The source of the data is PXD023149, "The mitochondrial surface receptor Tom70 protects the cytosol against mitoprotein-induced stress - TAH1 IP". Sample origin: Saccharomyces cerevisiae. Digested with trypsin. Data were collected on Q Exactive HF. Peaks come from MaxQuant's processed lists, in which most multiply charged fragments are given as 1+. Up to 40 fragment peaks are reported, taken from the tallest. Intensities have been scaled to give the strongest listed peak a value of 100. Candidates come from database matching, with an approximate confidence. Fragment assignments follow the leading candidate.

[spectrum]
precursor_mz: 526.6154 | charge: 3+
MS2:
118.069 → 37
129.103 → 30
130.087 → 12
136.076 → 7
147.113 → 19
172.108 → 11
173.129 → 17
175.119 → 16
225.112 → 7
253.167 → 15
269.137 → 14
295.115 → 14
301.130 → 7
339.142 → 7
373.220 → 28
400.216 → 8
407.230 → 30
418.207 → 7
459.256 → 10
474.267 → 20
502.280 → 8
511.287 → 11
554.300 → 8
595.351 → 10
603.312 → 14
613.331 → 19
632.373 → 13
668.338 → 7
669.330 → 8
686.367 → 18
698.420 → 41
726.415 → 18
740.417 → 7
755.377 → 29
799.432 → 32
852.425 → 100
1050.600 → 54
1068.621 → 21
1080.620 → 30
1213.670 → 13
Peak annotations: 147.113 (y1+ +K), 407.230 (y3+ +PY), 554.300 (y4+ +F), 668.338 (y5+ +N), 755.377 (y6+ +S), 852.425 (y7+ +P), 459.256 (b4+), 613.331 (b6+ +PG), 726.415 (b7+ +I), 129.103 (y1-H2O+), 130.087 (y1-NH3+), 269.137 (y4-NH3++), 418.207 (y7-NH3++), 698.420 (a7+), 136.076 (Imm-Y)
Assignment: SKKDPGIPSNFPYK
Confidence: 99%
Mods: none
Error: -0.4 ppm
Backbone bonds with an ion: 8 of 13
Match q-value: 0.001
From protein: Nuclear GTP-binding protein NUG1 (NUG1, P40010)
Neutral mass: 1576.824 Da
Order not fixed by the main ion series: S1-D4, P5-G6, P12-Y13